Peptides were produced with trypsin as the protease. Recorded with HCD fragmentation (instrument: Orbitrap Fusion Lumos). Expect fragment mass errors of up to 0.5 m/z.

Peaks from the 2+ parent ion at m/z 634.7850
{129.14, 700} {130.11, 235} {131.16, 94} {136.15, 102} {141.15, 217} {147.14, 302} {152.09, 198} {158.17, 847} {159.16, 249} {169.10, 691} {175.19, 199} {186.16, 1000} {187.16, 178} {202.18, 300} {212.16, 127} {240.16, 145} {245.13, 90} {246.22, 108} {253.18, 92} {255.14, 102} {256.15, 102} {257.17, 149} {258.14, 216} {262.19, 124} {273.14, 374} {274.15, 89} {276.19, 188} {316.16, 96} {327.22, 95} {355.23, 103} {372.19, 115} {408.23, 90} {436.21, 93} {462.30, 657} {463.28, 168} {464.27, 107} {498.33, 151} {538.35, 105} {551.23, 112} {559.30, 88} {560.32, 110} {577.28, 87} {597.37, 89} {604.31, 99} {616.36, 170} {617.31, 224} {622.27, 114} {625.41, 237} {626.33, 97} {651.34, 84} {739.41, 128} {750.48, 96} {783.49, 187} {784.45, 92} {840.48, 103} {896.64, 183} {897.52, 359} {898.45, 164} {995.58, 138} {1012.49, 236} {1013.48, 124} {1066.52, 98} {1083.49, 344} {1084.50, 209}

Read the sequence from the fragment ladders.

Taking the precursor at m/z 634.7850 with its charge of 2+, we get a neutral mass of 1267.555 Da.

y series from the C-terminal end, starting value H2O + H+ (19.018):
y1 147.14: +128.12 = K/Q
y2 276.19: +129.05 = E
y3 462.30: +186.11 = W
y4 625.41: +163.11 = Y
y5 739.41: +114.00 = N
y6 840.48: +101.07 = T
y7 897.52: +57.04 = G
y8 1012.49: +114.97 = D
y9 1083.49: +71.00 = A
Difference between MH+ and the last y ion: 185.07 = a gap that fits A + N, or G + K/Q (order open)

b series, read from the N-terminus, starting from a proton (1.007):
b2 186.16: +185.15 = a gap that fits A + N, or G + K/Q (order open)
b3 257.17: +71.01 = A
b4 372.19: +115.02 = D

Sequence with mass gaps: (185.15 Da)ADGTNYWE(K/Q).

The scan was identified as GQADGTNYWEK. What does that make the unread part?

185.15: GQ, 185.080 by calculation
Total: 1267.547 Da calculated, 1267.555 Da from the precursor.

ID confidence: secure, 99%
Matched peaks: 129.14 -> y1-H2O, 136.15 -> immonium Y, 147.14 -> y1, 158.17 -> a2, 159.16 -> immonium W, 169.10 -> b2-NH3, 186.16 -> b2, 240.16 -> b3-NH3, 257.17 -> b3, 276.19 -> y2, 355.23 -> b4-NH3, 372.19 -> b4, 462.30 -> y3, 463.28 -> y3 isotope, 616.36 -> a7, 625.41 -> y4, 739.41 -> y5, 840.48 -> y6, 897.52 -> y7, 898.45 -> y7 isotope, 1012.49 -> y8, 1013.48 -> y8 isotope, 1066.52 -> y9-NH3, 1083.49 -> y9, 1084.50 -> y9 isotope